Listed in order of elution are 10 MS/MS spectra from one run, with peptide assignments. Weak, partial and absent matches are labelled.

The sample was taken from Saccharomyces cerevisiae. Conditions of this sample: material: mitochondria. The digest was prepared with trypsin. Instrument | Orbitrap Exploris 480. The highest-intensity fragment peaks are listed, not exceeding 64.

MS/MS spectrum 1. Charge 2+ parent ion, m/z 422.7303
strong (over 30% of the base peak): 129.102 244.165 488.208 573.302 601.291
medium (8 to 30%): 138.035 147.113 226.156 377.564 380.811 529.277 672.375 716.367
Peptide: [Formyl]-TAWTLPK
Confidence: probable, 85%
Could also be: TAWT[Formyl]LPK (outside chance, 5%)
Assigned peaks, taking the likeliest candidate: y1-H2O+ = 129.102, y1+ = 147.113, y2-H2O+ = 226.156, y2+ = 244.165, b4+ = 488.208, a5+ = 573.302, b5+ = 601.291

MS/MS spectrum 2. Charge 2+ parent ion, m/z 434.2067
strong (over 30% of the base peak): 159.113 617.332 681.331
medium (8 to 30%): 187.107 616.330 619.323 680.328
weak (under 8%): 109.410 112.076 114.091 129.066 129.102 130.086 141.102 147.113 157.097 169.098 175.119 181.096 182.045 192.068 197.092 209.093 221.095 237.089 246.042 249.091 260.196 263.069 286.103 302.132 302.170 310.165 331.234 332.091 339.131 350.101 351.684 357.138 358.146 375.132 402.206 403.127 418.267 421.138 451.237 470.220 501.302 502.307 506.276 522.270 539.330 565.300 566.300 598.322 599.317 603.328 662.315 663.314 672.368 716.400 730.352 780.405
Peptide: M[Oxidation]TPAM[Dioxidation]IR
Confidence: uncertain, 40%
Assigned peaks: y1+ = 175.119, a2+ = 221.095, b2+ = 249.091, y5++ = 310.165, y6-H2O++ = 351.684, precursor-CH4SO++ = 402.206, y3+ = 451.237, y4+ = 522.270, y5+ = 619.323

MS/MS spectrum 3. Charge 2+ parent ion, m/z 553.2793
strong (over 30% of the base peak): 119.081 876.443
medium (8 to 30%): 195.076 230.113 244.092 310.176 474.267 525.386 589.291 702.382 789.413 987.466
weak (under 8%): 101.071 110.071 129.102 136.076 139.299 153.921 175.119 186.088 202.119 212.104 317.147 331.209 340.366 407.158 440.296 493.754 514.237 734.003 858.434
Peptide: TQSSLDE[Methyl]GVR
Confidence: probable, 90%
Assigned peaks: imm(Q) = 101.071, y1+ = 175.119, a2+ = 202.119, b2-H2O+ = 212.104, b2+ = 230.113, b3+ = 317.147, y3+ = 331.209, y4+ = 474.267, y9-H2O++ = 493.754, y5+ = 589.291, y6+ = 702.382, y7+ = 789.413, y8-H2O+ = 858.434, y8+ = 876.443, y9-NH3+ = 987.466

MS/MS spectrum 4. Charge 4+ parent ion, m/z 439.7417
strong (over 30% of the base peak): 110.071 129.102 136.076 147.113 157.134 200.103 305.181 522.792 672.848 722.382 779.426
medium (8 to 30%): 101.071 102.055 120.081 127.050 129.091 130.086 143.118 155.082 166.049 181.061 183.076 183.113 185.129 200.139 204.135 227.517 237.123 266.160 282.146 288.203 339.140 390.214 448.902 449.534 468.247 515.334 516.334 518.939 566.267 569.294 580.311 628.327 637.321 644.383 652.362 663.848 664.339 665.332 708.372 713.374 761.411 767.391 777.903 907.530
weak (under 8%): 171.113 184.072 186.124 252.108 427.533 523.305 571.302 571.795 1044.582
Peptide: IAQVANN[Deamidated]HKPLTYTGK
Confidence: favoured, 70%
Could also be: IAQVAN[Deamidated]NHKPLTYTGK (outside chance, 25%)
Assigned peaks, taking the likeliest candidate: imm(Q) = 101.071, imm(H) = 110.071, y1-H2O+ = 129.102, y1-NH3+ = 130.086, imm(Y) = 136.076, internal VA-CO = 143.118, y1+ = 147.113, a2+ = 157.134, internal VA = 171.113, b2+ = 185.129, y2-H2O+ = 186.124, internal AQ = 200.103, y2+ = 204.135, internal HK = 266.160, y3+ = 305.181, y7++ = 390.214, y12+++ = 448.902, y4+ = 468.247, y9++ = 522.792, y5+ = 569.294, y10-H2O++ = 571.302, y10-NH3++ = 571.795, y10++ = 580.311, y11-H2O++ = 628.327, y11++ = 637.321, y12-H2O++ = 663.848, y12-NH3++ = 664.339, y12++ = 672.848, y13-H2O++ = 713.374, y13++ = 722.382, y7-H2O+ = 761.411, y14-NH3++ = 777.903, y7+ = 779.426, y8+ = 907.530, y9+ = 1044.582

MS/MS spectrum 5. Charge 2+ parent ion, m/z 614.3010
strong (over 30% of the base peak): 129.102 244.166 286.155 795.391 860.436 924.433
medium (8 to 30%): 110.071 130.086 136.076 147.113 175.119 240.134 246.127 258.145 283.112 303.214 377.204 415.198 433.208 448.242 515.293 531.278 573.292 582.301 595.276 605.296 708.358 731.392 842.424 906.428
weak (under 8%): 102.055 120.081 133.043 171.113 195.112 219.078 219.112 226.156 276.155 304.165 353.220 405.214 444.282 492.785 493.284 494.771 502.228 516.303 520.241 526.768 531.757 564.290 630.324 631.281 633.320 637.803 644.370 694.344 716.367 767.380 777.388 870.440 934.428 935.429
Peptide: [Formyl]-FKESLM[Oxidation]ATEK
Confidence: probable, 90%
Assigned peaks: imm(E) = 102.055, imm(F) = 120.081, y1-H2O+ = 129.102, y1-NH3+ = 130.086, y1+ = 147.113, y2-H2O+ = 258.145, y2+ = 276.155, b2-H2O+ = 286.155, b2+ = 304.165, y3+ = 377.204, a3+ = 405.214, b3-H2O+ = 415.198, b3+ = 433.208, y4+ = 448.242, y9-CH4SO++ = 494.771, b4-H2O+ = 502.228, b4+ = 520.241, y9++ = 526.768, y5-CH4SO+ = 531.278, precursor-CH4SO++ = 582.301, y5+ = 595.276, precursor-H2O++ = 605.296, b5+ = 633.320, y6+ = 708.358, y7-CH4SO+ = 731.392, y7-H2O+ = 777.388, y7+ = 795.391, y8-CH4SO+ = 860.436, y8-H2O+ = 906.428, y8+ = 924.433, b8-H2O+ = 934.428, b8-H2O+ 13C = 935.429

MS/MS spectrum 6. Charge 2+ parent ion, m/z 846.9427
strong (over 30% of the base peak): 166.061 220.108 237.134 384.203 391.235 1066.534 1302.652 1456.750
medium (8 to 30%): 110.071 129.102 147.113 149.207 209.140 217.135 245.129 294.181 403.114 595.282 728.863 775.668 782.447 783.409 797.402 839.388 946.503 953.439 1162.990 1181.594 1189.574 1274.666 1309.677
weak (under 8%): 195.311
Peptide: VHFKDGVYENIPFK
Confidence: secure, 99%
Assigned peaks: imm(H) = 110.071, y1-H2O+ = 129.102, y1+ = 147.113, a2+ = 209.140, internal PF-CO = 217.135, b2+ = 237.134, internal PF = 245.129, y2+ = 294.181, b3+ = 384.203, y3+ = 391.235, b10++ = 595.282, y12++ = 728.863, b7+ = 783.409, y13++ = 797.402, y10+ = 1181.594, b10+ = 1189.574, b11+ = 1302.652, y11+ = 1309.677, y12+ = 1456.750

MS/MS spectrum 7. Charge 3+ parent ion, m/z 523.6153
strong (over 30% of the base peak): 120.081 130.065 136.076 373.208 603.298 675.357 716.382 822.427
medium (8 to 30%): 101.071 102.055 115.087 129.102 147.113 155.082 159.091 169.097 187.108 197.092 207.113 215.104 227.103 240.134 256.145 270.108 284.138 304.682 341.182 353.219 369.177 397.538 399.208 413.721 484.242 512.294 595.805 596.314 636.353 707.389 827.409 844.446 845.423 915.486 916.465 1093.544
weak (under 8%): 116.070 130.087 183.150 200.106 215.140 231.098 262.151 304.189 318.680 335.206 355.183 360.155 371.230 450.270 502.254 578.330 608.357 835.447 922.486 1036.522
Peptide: Q[Deamidated]KLPWAQLTEPEK
Confidence: secure, 98%
Assigned peaks: imm(Q) = 101.071, a1+ = 102.055, y1-H2O+ = 129.102, y1-NH3+ = 130.087, y1+ = 147.113, imm(W) = 159.091, y3++ = 187.108, internal LT = 215.140, internal EP = 227.103, internal TE = 231.098, b2-H2O+ = 240.134, internal PW-CO = 256.145, internal PW = 284.138, b5-H2O++ = 318.680, b3-H2O+ = 353.219, b3+ = 371.230, y3+ = 373.208, y7-H2O++ = 413.721, b4-H2O+ = 450.270, y4-H2O+ = 484.242, y4+ = 502.254, y5+ = 603.298, b5-H2O+ = 636.353, b6-H2O+ = 707.389, y6+ = 716.382, y7-NH3+ = 827.409, b7-H2O+ = 835.447, y7+ = 844.446, y8+ = 915.486

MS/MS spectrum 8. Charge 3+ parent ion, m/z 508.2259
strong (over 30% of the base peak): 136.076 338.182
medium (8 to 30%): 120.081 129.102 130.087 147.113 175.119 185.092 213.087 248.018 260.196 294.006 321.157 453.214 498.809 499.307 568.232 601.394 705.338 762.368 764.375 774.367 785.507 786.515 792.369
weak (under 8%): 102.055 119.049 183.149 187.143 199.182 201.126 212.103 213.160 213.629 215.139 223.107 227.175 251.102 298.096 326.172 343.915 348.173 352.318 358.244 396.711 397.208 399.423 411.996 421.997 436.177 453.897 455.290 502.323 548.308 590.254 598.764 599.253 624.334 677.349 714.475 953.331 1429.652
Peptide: DPIIIESYDDYR plus an aluminium ion in place of three protons (+23.958 Da), site not determined
Confidence: probable, 90%
Assigned peaks: imm(Y) = 136.076, y1+ = 175.119, a2+ = 185.092, internal II-CO = 199.182, b2+ = 213.087, internal SY-CO = 223.107, internal II = 227.175, internal SY = 251.102, y2-NH3+ = 321.157, b3+ = 326.172, y2+ = 338.182, y3-NH3+ = 436.177, y3+ = 453.214, y4+ = 568.232, y9-H2O++ = 590.254, y9++ = 599.253, a6+ = 677.349, b6+ = 705.338, a7+ = 764.375, b7-H2O+ = 774.367, b7+ = 792.369, y7-H2O+ = 953.331

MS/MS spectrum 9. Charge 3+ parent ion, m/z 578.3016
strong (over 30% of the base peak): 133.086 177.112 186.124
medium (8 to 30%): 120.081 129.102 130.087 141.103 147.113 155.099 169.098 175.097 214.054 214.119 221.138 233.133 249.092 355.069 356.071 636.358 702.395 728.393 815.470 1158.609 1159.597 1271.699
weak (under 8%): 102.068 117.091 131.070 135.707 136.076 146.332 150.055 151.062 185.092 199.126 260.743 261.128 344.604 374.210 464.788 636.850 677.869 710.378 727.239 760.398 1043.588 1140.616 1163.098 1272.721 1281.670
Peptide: NVTM[Oxidation]IDDLIH[Carbamidomethyl]FTLK
Confidence: favoured, 70%
Assigned peaks: imm(F) = 120.081, y1-H2O+ = 129.102, y1-NH3+ = 130.087, y1+ = 147.113, a2+ = 186.124, b2+ = 214.119, y7++ = 464.788, y10++ = 636.358, y5+ = 702.395, y12-CH4SO++ = 728.393, y12++ = 760.398, y6+ = 815.470, y8+ = 1043.588, y9-H2O+ = 1140.616, y9+ = 1158.609, y10+ = 1271.699

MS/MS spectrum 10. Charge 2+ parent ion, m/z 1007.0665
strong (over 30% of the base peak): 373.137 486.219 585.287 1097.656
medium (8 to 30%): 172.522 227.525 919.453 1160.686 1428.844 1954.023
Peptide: [Formyl]-SAADIVFLAPGLSAIIDALK
Confidence: uncertain, 40%
Assigned peaks: b4+ = 373.137, b5+ = 486.219, b6+ = 585.287, y11+ = 1097.656, y14+ = 1428.844